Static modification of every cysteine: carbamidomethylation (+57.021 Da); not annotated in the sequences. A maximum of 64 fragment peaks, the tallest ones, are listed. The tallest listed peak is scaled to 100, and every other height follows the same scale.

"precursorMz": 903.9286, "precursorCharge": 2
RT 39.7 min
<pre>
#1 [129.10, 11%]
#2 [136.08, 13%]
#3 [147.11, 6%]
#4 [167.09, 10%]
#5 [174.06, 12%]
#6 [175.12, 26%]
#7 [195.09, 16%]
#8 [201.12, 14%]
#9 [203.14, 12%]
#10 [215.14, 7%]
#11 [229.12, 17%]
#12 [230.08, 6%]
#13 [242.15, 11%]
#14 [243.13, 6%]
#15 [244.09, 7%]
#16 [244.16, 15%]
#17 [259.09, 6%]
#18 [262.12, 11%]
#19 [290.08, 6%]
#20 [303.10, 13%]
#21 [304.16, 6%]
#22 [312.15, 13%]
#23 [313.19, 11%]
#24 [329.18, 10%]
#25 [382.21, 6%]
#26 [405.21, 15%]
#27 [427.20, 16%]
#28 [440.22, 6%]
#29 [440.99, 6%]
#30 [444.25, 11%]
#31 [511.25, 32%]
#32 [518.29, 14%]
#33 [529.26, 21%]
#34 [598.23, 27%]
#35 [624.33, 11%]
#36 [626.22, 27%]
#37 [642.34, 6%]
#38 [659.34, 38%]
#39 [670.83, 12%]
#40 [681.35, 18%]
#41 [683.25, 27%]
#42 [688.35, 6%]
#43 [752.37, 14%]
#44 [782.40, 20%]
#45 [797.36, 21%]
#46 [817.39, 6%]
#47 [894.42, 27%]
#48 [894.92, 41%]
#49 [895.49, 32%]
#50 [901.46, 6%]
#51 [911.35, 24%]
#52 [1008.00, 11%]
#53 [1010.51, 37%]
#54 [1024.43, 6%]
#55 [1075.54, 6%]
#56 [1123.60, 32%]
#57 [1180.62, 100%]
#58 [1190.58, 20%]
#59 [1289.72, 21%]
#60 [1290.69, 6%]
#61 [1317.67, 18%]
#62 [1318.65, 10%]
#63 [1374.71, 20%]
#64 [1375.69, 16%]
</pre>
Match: [+43.0058]-MEEGHGLDLTYITER (high, 90%)
Chemical formula: C76H119N21O28S
Precursor error: +9.5 ppm
Backbone bonds with an ion: 13 of 14
Taxon: Homo sapiens
Precursor neutral mass: 1805.843 Da
Residues the ladder does not order: M1-E2
Marked peaks: imm(Y) (136.08), int(GH-CO) (167.09), y1 (175.12), int(GH) (195.09), int(LD-CO) (201.12), int(LT) (215.14), int(LD) (229.12), int(EE) (259.09), y2 (304.16), y3 (405.21), y4 (518.29), y11++ (659.34), y5 (681.35), y13++ (752.37), y6 (782.40), p-H2O++ (894.92), y7 (895.49), y8 (1010.51), y9 (1123.60), y10 (1180.62), y11 (1317.67), y12 (1374.71)

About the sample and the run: The analysed material came from Homo sapiens. Sample details: run type: fraction series; strain: Hep3B; material: cells; health: hepatocellular carcinoma; method: Q Exactive, data-dependent LC-MS/MS; fraction: fraction 3. Precursor fragmentation: HCD.